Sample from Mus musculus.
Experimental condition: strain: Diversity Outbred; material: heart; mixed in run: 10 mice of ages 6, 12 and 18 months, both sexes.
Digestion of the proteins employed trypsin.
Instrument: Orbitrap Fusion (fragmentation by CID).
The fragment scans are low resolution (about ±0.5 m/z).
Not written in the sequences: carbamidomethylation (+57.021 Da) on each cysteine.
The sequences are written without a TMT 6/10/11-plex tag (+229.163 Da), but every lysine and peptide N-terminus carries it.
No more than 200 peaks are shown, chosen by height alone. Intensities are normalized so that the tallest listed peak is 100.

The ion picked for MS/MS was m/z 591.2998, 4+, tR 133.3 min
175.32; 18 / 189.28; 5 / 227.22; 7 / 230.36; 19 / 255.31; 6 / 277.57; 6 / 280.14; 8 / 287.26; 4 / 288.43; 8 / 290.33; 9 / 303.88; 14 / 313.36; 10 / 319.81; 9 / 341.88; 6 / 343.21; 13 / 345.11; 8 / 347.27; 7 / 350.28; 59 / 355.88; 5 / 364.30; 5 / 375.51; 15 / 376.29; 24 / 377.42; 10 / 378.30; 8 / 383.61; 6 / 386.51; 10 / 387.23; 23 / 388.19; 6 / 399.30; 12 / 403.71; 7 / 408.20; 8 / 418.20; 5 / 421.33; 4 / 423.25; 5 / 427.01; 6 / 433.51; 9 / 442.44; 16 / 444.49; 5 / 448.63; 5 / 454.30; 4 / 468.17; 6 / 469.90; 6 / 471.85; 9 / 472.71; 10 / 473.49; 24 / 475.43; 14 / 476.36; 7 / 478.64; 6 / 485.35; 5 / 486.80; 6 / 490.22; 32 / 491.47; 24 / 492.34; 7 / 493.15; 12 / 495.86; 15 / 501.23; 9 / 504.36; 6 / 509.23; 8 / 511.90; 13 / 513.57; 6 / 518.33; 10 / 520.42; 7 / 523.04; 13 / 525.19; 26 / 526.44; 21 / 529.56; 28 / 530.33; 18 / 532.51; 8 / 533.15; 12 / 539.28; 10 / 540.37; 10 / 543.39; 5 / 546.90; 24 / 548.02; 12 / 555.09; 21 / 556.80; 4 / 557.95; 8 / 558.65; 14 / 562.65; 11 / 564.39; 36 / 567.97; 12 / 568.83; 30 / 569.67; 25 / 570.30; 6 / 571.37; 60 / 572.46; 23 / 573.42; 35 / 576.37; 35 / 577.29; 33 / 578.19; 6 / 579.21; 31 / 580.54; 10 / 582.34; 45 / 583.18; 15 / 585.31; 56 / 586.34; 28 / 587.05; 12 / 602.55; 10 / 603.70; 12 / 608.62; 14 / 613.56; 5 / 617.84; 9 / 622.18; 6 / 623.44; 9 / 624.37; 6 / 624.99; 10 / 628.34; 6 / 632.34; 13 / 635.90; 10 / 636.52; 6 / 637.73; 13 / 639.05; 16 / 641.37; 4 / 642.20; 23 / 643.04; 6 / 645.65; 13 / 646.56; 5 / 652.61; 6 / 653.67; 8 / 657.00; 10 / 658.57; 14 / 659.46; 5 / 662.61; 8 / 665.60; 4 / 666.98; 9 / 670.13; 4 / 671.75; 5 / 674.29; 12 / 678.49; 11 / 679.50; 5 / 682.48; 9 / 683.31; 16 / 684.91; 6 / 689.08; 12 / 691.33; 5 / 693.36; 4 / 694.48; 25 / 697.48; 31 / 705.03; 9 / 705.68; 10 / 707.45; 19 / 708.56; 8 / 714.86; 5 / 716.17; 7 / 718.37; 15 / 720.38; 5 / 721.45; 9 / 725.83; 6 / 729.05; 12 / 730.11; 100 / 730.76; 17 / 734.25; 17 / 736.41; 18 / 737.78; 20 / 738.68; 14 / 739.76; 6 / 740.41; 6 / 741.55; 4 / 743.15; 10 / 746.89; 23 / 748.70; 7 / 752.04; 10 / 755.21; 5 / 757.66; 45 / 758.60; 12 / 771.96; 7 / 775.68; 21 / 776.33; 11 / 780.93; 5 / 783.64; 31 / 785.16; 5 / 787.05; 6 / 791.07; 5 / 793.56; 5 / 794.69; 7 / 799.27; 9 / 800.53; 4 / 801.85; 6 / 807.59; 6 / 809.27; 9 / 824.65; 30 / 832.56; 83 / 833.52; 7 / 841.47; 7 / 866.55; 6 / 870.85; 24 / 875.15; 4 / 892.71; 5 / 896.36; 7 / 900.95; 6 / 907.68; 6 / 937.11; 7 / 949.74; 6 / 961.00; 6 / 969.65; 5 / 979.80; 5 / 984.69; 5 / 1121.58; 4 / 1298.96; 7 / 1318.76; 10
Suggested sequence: LVEWIVVQCGPDVGRPDR + a calcium ion in place of two protons (+37.947 Da) (site open)
Confidence: 90%
Protein's organism: Mus musculus
Peak annotations: y1 175.32, y2 290.33, b1 343.21, y6²⁺ 350.28, y3 387.23, y3+i 388.19, b2 442.44, b3 571.37, b3+i 572.46, prec-H2O⁴⁺ 587.05, y12²⁺ 697.48, b10²⁺ 707.45, y13²⁺ or b11-H2O²⁺ 746.89, b4 757.66, b4+i 758.60, b12²⁺ 832.56, b6 969.65